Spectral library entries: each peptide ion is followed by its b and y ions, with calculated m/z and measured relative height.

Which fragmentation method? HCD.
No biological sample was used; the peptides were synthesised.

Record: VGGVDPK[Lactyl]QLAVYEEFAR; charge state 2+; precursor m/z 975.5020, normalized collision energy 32
157.097	375	b2
175.119	211	y1
214.119	639	b3
246.156	135	y2
313.187	177	b4
393.224	171	y3
428.214	432	b5
519.285	21	b10(2+)
522.267	229	y4
651.310	304	y5
725.383	273	b7
761.899	888	y12(2+)
814.373	758	y6
819.412	30	y13(2+)
853.441	193	b8
897.457	13	y15(2+)
913.441	711	y7
925.968	54	y16(2+)
966.525	22	b9
984.479	999	y8
1037.563	50	b10
1097.563	891	y9
1136.631	28	b11
1225.621	744	y10
1425.737	129	y11
1428.737	11	b13
1522.790	788	y12
1637.817	136	y13
1793.907	8	y15

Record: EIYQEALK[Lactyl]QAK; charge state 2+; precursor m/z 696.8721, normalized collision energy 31
147.113	999	y1
218.150	217	y2
243.134	318	b2
346.208	93	y3
365.727	20	y6(2+)
406.197	83	b3
546.325	321	y4
575.809	46	y9(2+)
632.351	360	y10(2+)
659.409	241	y5
730.446	399	y6
734.336	76	b6
847.420	71	b7
859.488	550	y7
1047.536	15	b8
1150.610	201	y9

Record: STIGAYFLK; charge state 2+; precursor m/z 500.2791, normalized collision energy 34
147.113	426	y1
189.087	291	b2
260.197	253	y2
407.265	232	y3
570.329	113	y4
641.366	89	y5
698.387	999	y6
811.471	478	y7

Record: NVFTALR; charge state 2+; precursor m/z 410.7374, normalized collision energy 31
175.119	247	y1
214.119	229	b2
288.203	34	y2
304.182	50	y5(2+)
359.240	119	y3
361.187	34	b3
460.288	293	y4
462.235	3	b4
607.356	999	y5
646.356	3	b6
706.425	51	y6

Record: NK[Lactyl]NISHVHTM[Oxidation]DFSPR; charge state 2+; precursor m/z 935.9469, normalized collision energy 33
175.119	142	y1
272.172	114	y2
315.166	999	b2
429.209	556	b3
506.272	642	y4
629.325	133	b5
766.384	246	b6
865.453	324	b7
869.382	220	y7
1006.441	504	y8
1105.510	186	y9
1242.568	229	y10
1329.600	219	y11
1599.722	109	b13

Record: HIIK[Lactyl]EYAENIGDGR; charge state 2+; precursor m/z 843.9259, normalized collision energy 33
175.119	142	y1
232.140	465	y2
251.150	624	b2
347.167	20	y3
364.234	148	b3
404.189	82	y4
517.273	34	y5
564.350	88	b4
631.316	114	y6
693.393	106	b5
760.358	67	y7
831.396	126	y8
856.456	46	b6
927.493	25	b7
994.459	290	y9
1056.536	29	b8
1123.501	350	y10
1323.618	420	y11
1436.702	999	y12
1455.711	27	b12
1549.786	130	y13

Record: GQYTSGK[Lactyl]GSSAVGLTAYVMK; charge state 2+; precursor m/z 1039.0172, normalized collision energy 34
147.113	233	y1
186.087	999	b2
278.153	486	y2
349.151	251	b3
377.222	246	y3
450.198	189	b4
540.285	381	y4
594.252	96	b6
611.322	376	y5
712.370	505	y6
794.368	156	b7
825.454	111	y7
882.475	864	y8
981.544	377	y9
1052.581	229	y10
1139.613	297	y11
1195.559	106	b12
1226.645	264	y12
1283.666	902	y13
1483.782	144	y14
1540.804	314	y15
1627.836	295	y16
1728.884	108	y17

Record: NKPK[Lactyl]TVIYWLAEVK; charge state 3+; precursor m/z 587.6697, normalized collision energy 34
147.113	450	y1
243.145	86	b2
246.181	318	y2
446.261	351	y4
540.314	104	b4
559.345	543	y5
641.362	235	b5
740.430	357	b6
745.424	999	y6
853.514	236	b7
908.488	593	y7
1016.578	148	b8
1021.572	136	y8

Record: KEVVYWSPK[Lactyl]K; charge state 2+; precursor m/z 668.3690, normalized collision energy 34
147.113	203	y1
258.145	26	b2
310.176	9	b5(2+)
347.229	122	y2
357.213	66	b3
359.200	14	y5(2+)
444.282	999	y3
495.258	8	b8(2+)
595.316	46	b9(2+)
892.456	26	b7
989.509	10	b8

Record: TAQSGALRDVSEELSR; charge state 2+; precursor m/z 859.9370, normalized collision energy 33
173.092	13	b2
175.119	163	y1
262.151	35	y2
301.151	9	b3
375.235	8	y3
445.204	999	b5
516.241	807	b6
629.325	266	b7
637.839	7	y11(2+)
1090.549	432	y9
1203.633	240	y10
1274.670	301	y11

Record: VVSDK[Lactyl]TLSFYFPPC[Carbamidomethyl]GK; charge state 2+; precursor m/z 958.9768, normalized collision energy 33
147.113	999	y1
199.144	723	b2
204.134	424	y2
286.176	282	b3
601.319	177	b5
859.908	301	y14(2+)

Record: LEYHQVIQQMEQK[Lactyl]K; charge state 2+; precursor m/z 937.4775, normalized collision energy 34
147.113	393	y1
243.134	346	b2
347.229	999	y2
475.287	403	y3
543.256	494	b4
570.296	72	b9(2+)
604.330	315	y4
671.315	949	b5
734.882	174	y11(2+)
735.371	538	y5
770.383	941	b6
816.414	140	y12(2+)
863.429	280	y6
864.425	166	b13(2+)
883.467	450	b7
991.488	410	y7
1011.526	238	b8
1104.572	690	y8
1139.584	253	b9
1203.640	605	y9
1270.625	130	b10
1331.699	383	y10
1399.667	241	b11
1468.758	97	y11
1527.726	83	b12